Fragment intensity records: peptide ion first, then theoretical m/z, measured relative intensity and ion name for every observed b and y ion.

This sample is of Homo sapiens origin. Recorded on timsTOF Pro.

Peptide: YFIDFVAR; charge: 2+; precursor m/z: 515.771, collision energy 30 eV
311.139 : 0.296 "b2"; 345.224 : 0.285 "y3"; 492.293 : 0.361 "y4"; 607.320 : 0.426 "y5";
720.404 : 1.000 "y6"; 867.472 : 0.649 "y7"

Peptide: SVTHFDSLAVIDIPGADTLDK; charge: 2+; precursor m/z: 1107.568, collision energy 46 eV
425.214 : 0.552 "b4"; 476.271 : 0.303 "y4"; 572.283 : 0.267 "b5"; 591.298 : 1.000 "y5";
687.310 : 0.588 "b6"; 719.357 : 0.255 "y7"; 816.410 : 0.533 "y8"; 887.426 : 0.461 "b8";
929.494 : 0.545 "y9"; 958.463 : 0.321 "b9"; 1044.521 : 0.533 "y10"; 1057.531 : 0.151 "b10";
1157.605 : 0.242 "y11"; 1170.615 : 0.345 "b11"; 1256.673 : 0.758 "y12"; 1327.710 : 0.382 "y13"

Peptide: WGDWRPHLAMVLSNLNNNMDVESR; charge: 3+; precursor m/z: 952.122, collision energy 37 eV
560.278 : 1.000 "b9²⁺"; 625.798 : 0.902 "b10²⁺"; 653.296 : 0.727 "y11²⁺"; 675.332 : 0.427 "b11²⁺";
731.874 : 0.608 "b12²⁺"; 736.329 : 0.602 "y6"; 775.390 : 0.951 "b13²⁺"; 832.412 : 0.573 "b14²⁺";
888.954 : 0.993 "b15²⁺"; 935.427 : 0.378 "b7"; 964.415 : 0.343 "y8"; 1048.511 : 0.161 "b8";
1060.018 : 0.657 "b18²⁺"; 1078.458 : 0.860 "y9"; 1155.576 : 0.895 "y20²⁺"; 1183.052 : 0.573 "b20²⁺";
1191.542 : 0.378 "y10"; 1250.589 : 0.322 "b10"; 1505.701 : 0.644 "y13"

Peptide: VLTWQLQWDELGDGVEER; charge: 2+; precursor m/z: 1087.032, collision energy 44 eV
532.273 : 0.478 "y4"; 589.294 : 0.605 "y5"; 628.345 : 1.000 "b5"; 741.429 : 0.150 "b6";
761.342 : 0.472 "y7"; 869.488 : 0.528 "b7"; 1003.469 : 0.294 "y9"; 1304.575 : 0.239 "y11";
1412.721 : 0.106 "b11"

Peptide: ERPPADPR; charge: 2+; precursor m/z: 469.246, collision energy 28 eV
272.172 : 1.000 "y2"; 286.151 : 0.760 "b2"; 551.294 : 0.576 "b5"; 555.289 : 0.576 "y5";
652.341 : 0.632 "y6"; 666.321 : 0.664 "b6"

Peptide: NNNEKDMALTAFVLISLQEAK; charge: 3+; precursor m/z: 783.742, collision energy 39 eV
347.193 : 0.245 "y3"; 459.193 : 0.042 "b8²⁺"; 472.179 : 0.371 "b4"; 475.251 : 0.333 "y4";
566.259 : 0.468 "b10²⁺"; 588.335 : 0.405 "y5"; 601.777 : 0.561 "b11²⁺"; 675.367 : 0.485 "y6";
715.301 : 0.447 "b6"; 788.451 : 1.000 "y7"; 846.341 : 0.291 "b7"; 901.535 : 0.679 "y8";
917.378 : 0.869 "b8"; 1000.604 : 0.329 "y9"; 1030.462 : 0.186 "b9"; 1131.510 : 0.253 "b10";
1147.672 : 0.363 "y10"; 1202.547 : 0.190 "b11"; 1448.684 : 0.232 "b13"

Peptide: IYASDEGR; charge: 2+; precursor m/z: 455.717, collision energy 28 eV
361.183 : 0.315 "y3"; 476.210 : 0.415 "y4"; 563.242 : 0.241 "y5"; 634.279 : 1.000 "y6";
679.293 : 0.228 "b6"; 797.342 : 0.436 "y7"

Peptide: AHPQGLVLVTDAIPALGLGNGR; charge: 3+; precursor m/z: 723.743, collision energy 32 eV
232.140 : 0.586 "y2"; 458.274 : 0.644 "b9²⁺"; 508.798 : 0.684 "b10²⁺"; 566.311 : 0.712 "b11²⁺";
601.830 : 0.799 "b12²⁺"; 604.320 : 0.558 "b6"; 703.389 : 0.845 "b7"; 816.473 : 0.759 "b8";
915.541 : 1.000 "b9"; 967.568 : 0.575 "y10"; 1016.589 : 0.575 "b10"; 1202.653 : 0.213 "b12";
1315.737 : 0.374 "b13"

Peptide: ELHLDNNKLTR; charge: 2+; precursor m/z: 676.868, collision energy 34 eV
276.167 : 0.762 "y2"; 380.193 : 0.695 "b3"; 631.389 : 0.352 "y5"; 745.432 : 0.543 "y6";
860.458 : 1.000 "y7"; 973.543 : 0.990 "y8"; 1110.601 : 0.533 "y9"

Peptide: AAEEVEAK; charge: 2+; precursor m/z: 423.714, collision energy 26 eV
218.150 : 0.854 "y2"; 272.124 : 0.343 "b3"; 347.193 : 0.384 "y3"; 446.261 : 1.000 "y4";
575.304 : 0.603 "y5"; 704.346 : 0.676 "y6"; 775.383 : 0.402 "y7"